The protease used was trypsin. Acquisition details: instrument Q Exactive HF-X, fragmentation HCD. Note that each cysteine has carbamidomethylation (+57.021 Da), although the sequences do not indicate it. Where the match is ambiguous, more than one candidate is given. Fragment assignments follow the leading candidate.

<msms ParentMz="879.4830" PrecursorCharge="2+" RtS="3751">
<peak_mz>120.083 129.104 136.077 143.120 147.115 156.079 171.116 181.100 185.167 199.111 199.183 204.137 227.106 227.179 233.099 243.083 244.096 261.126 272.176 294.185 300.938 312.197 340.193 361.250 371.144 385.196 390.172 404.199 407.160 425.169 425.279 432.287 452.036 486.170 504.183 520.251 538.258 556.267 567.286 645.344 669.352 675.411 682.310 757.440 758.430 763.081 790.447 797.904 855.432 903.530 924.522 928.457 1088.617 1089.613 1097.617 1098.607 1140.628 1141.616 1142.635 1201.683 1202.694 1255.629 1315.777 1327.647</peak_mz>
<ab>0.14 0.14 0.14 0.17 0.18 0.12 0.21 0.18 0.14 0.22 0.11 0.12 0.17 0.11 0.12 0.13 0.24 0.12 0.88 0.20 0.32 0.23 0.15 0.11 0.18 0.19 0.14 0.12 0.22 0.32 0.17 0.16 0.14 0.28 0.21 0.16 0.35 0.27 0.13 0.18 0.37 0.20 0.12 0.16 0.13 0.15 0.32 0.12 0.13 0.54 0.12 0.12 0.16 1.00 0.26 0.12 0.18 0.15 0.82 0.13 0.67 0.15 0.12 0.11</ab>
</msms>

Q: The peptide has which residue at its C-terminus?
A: Lysine, symbol K.

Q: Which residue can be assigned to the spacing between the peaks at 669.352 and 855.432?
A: The gap comes to 186.080. The residue that fits is tryptophan (W), residue mass 186.079.

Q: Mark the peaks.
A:
y(1)-H2O	129.104
y(1)	147.115
int PTL-H2O	294.185
int PTL	312.197
y(3)	361.250
b(4)-H2O	425.169
int PTLL	425.279
y(4)	432.287
b(5)-H2O	538.258
b(5)	556.267
b(6)	669.352
y(7)	675.411
y(14)++	757.440
y(8)	790.447
b(7)	855.432
y(9)	903.530
y(10)	1089.613
y(11)	1202.694
y(12)	1315.777

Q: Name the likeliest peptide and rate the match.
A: EDPTLLWIN[Deamidated]SGVATLK
P(correct): 99%
Competing matches: none

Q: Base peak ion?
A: Assignment for m/z 1089.613: y(10), i.e. the last 10 residues (WINSGVATLK), charge 1+.